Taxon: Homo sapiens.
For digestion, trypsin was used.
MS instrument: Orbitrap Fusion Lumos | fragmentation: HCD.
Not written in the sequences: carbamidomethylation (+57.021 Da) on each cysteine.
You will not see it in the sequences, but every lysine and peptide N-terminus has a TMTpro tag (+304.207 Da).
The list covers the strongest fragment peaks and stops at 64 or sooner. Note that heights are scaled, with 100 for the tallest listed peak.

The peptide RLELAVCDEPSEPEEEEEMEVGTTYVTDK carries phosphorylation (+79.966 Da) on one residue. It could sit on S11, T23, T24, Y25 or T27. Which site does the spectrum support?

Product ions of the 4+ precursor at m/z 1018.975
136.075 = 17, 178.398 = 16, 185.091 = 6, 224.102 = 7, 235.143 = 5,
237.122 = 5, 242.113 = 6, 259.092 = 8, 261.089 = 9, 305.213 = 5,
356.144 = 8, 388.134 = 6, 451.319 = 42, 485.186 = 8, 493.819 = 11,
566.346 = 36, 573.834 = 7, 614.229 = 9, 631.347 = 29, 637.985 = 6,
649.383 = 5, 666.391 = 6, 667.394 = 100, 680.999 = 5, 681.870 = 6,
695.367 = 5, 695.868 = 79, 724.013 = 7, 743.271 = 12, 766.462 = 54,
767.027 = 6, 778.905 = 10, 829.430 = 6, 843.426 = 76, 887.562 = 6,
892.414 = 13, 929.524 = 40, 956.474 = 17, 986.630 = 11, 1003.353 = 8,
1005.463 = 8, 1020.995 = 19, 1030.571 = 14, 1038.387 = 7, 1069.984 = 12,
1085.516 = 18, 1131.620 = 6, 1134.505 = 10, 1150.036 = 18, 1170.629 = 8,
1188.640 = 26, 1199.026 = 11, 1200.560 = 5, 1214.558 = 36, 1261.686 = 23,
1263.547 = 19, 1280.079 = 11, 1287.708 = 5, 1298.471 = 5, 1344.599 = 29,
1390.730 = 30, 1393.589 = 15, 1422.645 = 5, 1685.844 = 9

Answer: S11 (RLELAVCDEPS(ph)EPEEEEEMEVGTTYVTDK). A modification at S11 accounts for y8 at 1188.640, b18²⁺ at 1263.547 and b20²⁺ at 1393.589, whereas one at T23 does not. The ions y8 at 1188.640, b18²⁺ at 1263.547 and b20²⁺ at 1393.589 fit S11 and not T24. Fits S11, not Y25: y5 at 929.524, y8 at 1188.640 and b18²⁺ at 1263.547.

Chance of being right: 0.99
Peak identities: 451.32 y1 | 566.35 y2 | 667.39 y3 | 766.46 y4 | 929.52 y5 | 1030.57 y6 | 1131.62 y7 | 1188.64 y8 | 1287.71 y9 | 887.56 b5 | 986.63 b6 | 493.82 b6²⁺ | 573.83 b7²⁺ | 1261.69 b8 | 631.35 b8²⁺ | 1390.73 b9 | 695.87 b9²⁺ | 892.41 b12²⁺ | 1005.46 b14²⁺ | 1069.98 b15²⁺ | 1134.51 b16²⁺ | 1199.03 b17²⁺ | 1263.55 b18²⁺ | 1393.59 b20²⁺ | 649.38 y3-H2O | 1170.63 y8-H2O | 778.91 b11-H3PO4²⁺ | 1685.84 b12-H3PO4 | 843.43 b12-H3PO4²⁺ | 956.47 b14-H3PO4²⁺ | 1021.00 b15-H3PO4²⁺ | 1085.52 b16-H3PO4²⁺ | 1150.04 b17-H3PO4²⁺ | 1214.56 b18-H3PO4²⁺ | 1280.08 b19-H3PO4²⁺ | 1344.60 b20-H3PO4²⁺ | 1422.65 b22-H3PO4²⁺ | 259.09 internal-EE | 261.09 internal-EM | 356.14 internal-EPE | 388.13 internal-EEE | 485.19 internal-EPEE | 614.23 internal-PEEEE | 743.27 internal-PEEEEE | 136.08 Imm-Y | 305.21 whole tag